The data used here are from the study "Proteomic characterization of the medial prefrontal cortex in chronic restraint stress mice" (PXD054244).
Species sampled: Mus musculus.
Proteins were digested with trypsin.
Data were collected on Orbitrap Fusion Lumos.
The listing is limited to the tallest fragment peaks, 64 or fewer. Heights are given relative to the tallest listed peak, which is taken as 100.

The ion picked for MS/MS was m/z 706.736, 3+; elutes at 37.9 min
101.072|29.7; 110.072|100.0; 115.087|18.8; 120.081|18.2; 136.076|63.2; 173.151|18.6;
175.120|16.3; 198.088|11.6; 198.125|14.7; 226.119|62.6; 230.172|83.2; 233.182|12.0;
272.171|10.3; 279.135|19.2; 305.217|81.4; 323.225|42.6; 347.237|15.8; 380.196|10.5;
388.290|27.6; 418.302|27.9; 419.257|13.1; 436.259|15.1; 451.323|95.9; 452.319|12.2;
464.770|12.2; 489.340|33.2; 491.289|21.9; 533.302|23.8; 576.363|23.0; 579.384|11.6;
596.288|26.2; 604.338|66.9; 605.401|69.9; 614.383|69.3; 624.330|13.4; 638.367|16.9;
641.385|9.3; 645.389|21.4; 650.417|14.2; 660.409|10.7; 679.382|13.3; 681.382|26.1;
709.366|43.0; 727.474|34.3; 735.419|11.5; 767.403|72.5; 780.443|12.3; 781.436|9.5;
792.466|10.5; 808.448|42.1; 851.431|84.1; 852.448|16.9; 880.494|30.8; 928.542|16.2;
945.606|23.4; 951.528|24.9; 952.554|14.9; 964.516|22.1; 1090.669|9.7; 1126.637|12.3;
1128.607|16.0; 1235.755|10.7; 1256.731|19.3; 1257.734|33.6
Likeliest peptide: (tmtpro)-NNAYLAQSPQLYK(tmtpro) (confidence 0.99)
Mods: a TMTpro tag on the N-terminus and a TMTpro tag on K13 | Chemical formula: C84[13C]14H154N20[15N]4O27 | Calculated monoisotopic mass: 2117.1766 Da | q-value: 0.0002 | Organism: Mus musculus | Order not shown by the fragments: Q7-Q10
Annotated peaks:
imm. Q 101.072
imm. Y 136.076
cleaved tag 305.217
b1 419.257
y1 451.323
b2 533.302
b3 604.338
y2 614.383
y3 727.474
b4 767.403
b5 880.494
b6 951.528